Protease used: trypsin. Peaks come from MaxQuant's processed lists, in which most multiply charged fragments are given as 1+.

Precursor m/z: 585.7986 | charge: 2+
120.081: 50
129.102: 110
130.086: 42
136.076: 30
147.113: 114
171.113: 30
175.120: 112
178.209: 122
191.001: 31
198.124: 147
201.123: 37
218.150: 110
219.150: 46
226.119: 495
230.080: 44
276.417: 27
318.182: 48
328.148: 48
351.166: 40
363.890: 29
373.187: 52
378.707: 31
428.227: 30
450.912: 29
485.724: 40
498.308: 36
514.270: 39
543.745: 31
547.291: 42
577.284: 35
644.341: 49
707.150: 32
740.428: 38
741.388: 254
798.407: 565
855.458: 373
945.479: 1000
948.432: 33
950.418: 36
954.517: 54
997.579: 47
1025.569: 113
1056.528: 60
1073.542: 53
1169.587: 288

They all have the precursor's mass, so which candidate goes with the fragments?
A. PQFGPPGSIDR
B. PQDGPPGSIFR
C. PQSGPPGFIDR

PQFGPPGSIDR, choice A. Matched b and y ions per candidate: 9 for A, 4 for B and 4 for C.

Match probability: 0.99
Annotation:
175.120 y1
547.291 y5
644.341 y6
741.388 y7
798.407 y8
945.479 y9
1073.542 y10
226.119 b2
373.187 b3
1056.528 y10-NH3
198.124 a2
577.284 prec-NH3 2+
201.123 internal-SI
120.081 imm(F)